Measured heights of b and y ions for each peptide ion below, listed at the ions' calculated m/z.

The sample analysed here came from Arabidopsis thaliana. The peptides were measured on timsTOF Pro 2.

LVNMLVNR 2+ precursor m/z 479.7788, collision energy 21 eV
327.2027  49% = b_3;
388.2303  84% = y_3;
458.2432  64% = b_4;
501.3144  100% = y_4;
571.3272  51% = b_5;
632.3549  47% = y_5;
746.3978  68% = y_6;
845.4662  30% = y_7

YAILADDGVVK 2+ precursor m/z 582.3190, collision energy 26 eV
235.1077  87% = b_2;
348.1918  87% = b_3;
402.2711  82% = y_4;
461.2758  94% = b_4;
517.2980  57% = y_5;
532.3130  28% = b_5;
632.3250  30% = y_6;
703.3621  54% = y_7;
816.4462  67% = y_8;
929.5302  100% = y_9;
1000.5673  71% = y_10

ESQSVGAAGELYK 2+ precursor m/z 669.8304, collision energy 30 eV
423.2602  43% = y_3;
432.1725  67% = b_4;
552.3028  35% = y_4;
609.3243  10% = y_5;
659.2995  54% = b_7;
680.3614  12% = y_6;
751.3985  31% = y_7;
808.4199  100% = y_8;
907.4883  68% = y_9;
994.5204  48% = y_10

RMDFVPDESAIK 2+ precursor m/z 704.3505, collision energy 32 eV
547.3086  100% = y_5;
649.3126  58% = b_5;
759.3883  64% = y_7;
858.4567  69% = y_8;
861.3923  36% = b_7;
990.4349  30% = b_8;
1148.5040  34% = b_10;
1251.5925  58% = y_11;
1261.5881  39% = b_11

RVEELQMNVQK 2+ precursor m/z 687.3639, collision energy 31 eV
514.2620  45% = b_4;
627.3461  74% = b_5;
755.4046  72% = b_6;
886.4451  52% = b_7;
989.5084  12% = y_8;
1000.4880  94% = b_8;
1099.5564  100% = b_9;
1227.6150  46% = b_10

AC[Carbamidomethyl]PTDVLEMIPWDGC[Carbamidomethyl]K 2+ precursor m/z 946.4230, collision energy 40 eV
545.2025  26% = b_5;
644.2708  86% = b_6;
757.3549  39% = b_7;
762.3239  84% = y_6;
886.3975  100% = b_8;
1006.4485  64% = y_8;
1017.4380  59% = b_9;
1130.5221  49% = b_10;
1248.5752  19% = y_10

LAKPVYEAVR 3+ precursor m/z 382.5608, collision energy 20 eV
345.2245  71% = y_3;
410.2762  47% = b_4;
417.2294  57% = y_7(2+);
474.2671  78% = y_4;
481.2769  100% = y_8(2+);
516.7955  99% = y_9(2+);
637.3304  68% = y_5;
672.4079  62% = b_6;
736.3988  96% = y_6;
833.4516  66% = y_7

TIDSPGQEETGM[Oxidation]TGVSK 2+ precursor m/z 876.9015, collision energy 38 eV
417.1980  99% = b_4;
491.2824  100% = y_5;
638.3178  94% = y_6;
699.3308  80% = b_7;
796.3869  67% = y_8;
925.4295  69% = y_9;
957.4160  58% = b_9;
1054.4722  76% = y_10;
1336.6050  90% = y_13;
1363.5682  71% = b_13;
1423.6370  73% = y_14

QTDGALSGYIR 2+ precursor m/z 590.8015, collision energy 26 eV
508.2878  73% = y_4;
595.3198  94% = y_5;
708.4039  100% = y_6;
779.4410  68% = y_7;
836.4625  39% = y_8

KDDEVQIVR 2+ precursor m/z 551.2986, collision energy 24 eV
387.2714  65% = y_3;
515.3300  78% = y_4;
614.3984  41% = y_5;
715.3257  7% = b_6;
743.4410  46% = y_6;
828.4098  7% = b_7;
858.4680  66% = y_7;
927.4782  100% = b_8;
973.4949  59% = y_8

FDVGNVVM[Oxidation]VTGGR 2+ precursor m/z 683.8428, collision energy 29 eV
489.2780  66% = y_5;
533.2354  72% = b_5;
632.3038  43% = b_6;
636.3134  71% = y_6;
735.3818  81% = y_7;
834.4502  55% = y_8;
878.4077  64% = b_8;
948.4931  25% = y_9;
977.4761  100% = b_9;
1005.5146  64% = y_10;
1104.5830  40% = y_11

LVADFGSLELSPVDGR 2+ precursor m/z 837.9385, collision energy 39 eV
399.2238  99% = b_4;
543.2885  52% = y_5;
546.2922  29% = b_5;
603.3137  63% = b_6;
630.3206  63% = y_6;
690.3457  47% = b_7;
743.4046  42% = y_7;
803.4298  44% = b_8;
872.4472  20% = y_8;
932.4724  37% = b_9;
985.5313  100% = y_9;
1045.5564  37% = b_10;
1072.5634  37% = y_10;
1129.5848  64% = y_11;
1132.5885  29% = b_11;
1276.6532  29% = y_12;
1391.6802  39% = y_13;
1443.7366  7% = b_14